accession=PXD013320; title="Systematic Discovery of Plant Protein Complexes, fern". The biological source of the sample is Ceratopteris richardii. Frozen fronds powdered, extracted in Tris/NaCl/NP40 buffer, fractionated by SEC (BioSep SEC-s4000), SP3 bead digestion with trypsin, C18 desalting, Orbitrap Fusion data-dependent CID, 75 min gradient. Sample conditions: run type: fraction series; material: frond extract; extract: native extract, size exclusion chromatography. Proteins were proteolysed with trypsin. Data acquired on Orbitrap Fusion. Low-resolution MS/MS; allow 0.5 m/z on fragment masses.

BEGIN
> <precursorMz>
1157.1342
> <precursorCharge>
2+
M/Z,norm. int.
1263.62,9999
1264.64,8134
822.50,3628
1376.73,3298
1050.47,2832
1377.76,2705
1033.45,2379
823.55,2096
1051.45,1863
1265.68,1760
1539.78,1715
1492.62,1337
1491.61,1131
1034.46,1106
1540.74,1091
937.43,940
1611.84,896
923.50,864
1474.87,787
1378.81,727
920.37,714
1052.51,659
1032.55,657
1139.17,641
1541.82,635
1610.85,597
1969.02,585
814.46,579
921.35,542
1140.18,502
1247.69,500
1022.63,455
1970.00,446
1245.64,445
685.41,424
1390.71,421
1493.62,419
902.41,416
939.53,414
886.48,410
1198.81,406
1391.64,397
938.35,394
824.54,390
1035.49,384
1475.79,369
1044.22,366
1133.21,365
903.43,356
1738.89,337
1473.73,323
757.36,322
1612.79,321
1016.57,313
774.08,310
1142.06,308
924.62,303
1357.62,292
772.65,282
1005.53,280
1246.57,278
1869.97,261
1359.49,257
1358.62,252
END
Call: ILFSNQAYLPNETPPALVGLR, secure, 99%
Modified residues: none; Formula: C107H169N27O30; Precursor mass error: +0.4 ppm; Matched intensity: 75%; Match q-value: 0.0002; Protein match: Lipoxygenase (KP509_04G084600, A0A8T2V200); Residues: 134-154; Precursor neutral mass: 2312.254 Da; Residues whose order the peaks leave open: I1-Q6, P10-E12, P14-L17, G19-R21
Marked peaks: y12 1263.62, y12 13C 1264.64, y8 822.50, y13 1376.73, b9 1050.47, y13 13C 1377.76, b9-NH3 1033.45, y8 13C 823.55, b9 13C 1051.45, y14 1539.78, b13 1491.61, b9-NH3 13C 1034.46, y14 13C 1540.74, b8 937.43, y9 923.50, b8-NH3 920.37, b9-H2O 1032.55, y15 1610.85, b18 1969.02, a9 1022.63, b18 13C 1970.00, y12-H2O 1245.64, b6-H2O 685.41, b12 1390.71, b12 13C 1391.64, b8 13C 938.35, b13-H2O 1473.73, b7-NH3 757.36, y9 13C 924.62, b17 1869.97